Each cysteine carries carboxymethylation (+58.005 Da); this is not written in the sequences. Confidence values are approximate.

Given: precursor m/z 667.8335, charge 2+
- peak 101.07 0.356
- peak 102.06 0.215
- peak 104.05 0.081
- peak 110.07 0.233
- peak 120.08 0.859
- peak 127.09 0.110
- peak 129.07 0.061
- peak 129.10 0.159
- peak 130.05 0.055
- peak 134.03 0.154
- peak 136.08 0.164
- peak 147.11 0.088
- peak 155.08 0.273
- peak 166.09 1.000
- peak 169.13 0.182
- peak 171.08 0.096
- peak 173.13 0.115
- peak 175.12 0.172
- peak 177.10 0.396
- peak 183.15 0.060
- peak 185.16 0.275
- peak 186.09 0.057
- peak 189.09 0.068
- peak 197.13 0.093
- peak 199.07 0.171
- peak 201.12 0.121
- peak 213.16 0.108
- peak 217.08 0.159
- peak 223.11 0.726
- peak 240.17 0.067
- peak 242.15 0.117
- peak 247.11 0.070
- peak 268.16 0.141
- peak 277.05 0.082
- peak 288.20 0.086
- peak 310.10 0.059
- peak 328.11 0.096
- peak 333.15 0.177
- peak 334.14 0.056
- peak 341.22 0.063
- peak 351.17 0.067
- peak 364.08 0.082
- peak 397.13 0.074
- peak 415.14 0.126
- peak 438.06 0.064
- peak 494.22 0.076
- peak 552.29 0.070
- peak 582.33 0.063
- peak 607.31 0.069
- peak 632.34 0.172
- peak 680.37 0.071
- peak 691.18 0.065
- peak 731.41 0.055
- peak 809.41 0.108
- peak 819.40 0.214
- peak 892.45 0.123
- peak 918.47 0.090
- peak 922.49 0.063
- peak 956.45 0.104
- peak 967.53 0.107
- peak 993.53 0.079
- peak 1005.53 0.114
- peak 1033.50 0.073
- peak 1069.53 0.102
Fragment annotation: y1 = 175.12 | y2 = 288.20 | y6 = 819.40 | y7 = 918.47 | y8 = 1033.50 | b2 = 201.12 | a2 = 173.13 | imm(Q) = 101.07 | imm(E) = 102.06
Putative peptide: LSTDVCEQILR (0.90)
Mods: only the fixed ones
Monoisotopic mass: 1333.6548 Da
Precursor error: -1.7 ppm
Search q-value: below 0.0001

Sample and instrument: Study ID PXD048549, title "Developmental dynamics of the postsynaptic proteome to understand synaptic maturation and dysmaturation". Species listed for the study: Callithrix jacchus and Mus musculus. The sample: health: normal; time: adult; extract: postsynaptic density fraction. Proteins were digested with trypsin. Fragmentation was carried out by HCD, with Q Exactive HF-X as the instrument.